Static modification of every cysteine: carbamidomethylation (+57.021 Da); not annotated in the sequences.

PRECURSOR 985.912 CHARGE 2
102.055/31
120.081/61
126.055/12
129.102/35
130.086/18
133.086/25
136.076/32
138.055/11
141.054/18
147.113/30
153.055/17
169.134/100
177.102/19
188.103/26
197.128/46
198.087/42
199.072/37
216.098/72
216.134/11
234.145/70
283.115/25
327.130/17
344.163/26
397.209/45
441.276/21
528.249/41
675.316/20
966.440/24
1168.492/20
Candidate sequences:
1. NTEPVM(+15.99)DSDGSFFMYSK (99%)
Mods: oxidation on M6; Calculated monoisotopic mass: 1969.8074 Da; Cleavages seen: 8 of 16; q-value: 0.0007
Annotation: 147.113 y1; 234.145 y2; 397.209 y3; 528.249 y4; 675.316 y5; 966.440 y8; 1168.492 y10; 216.098 b2; 129.102 y1-H2O; 130.086 y1-NH3; 216.134 y2-H2O; 198.087 b2-H2O; 199.072 b2-NH3; 327.130 b3-H2O; 188.103 a2; 169.134 PV-CO internal; 197.128 PV internal; 344.163 PVM(+15.99) internal; 102.055 imm(E); 120.081 imm(F); 136.076 imm(Y)

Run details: Species: Rattus norvegicus. The sample: method: nanoLC-MS/MS, data-dependent acquisition, label-free. Peptides were produced with trypsin as the protease.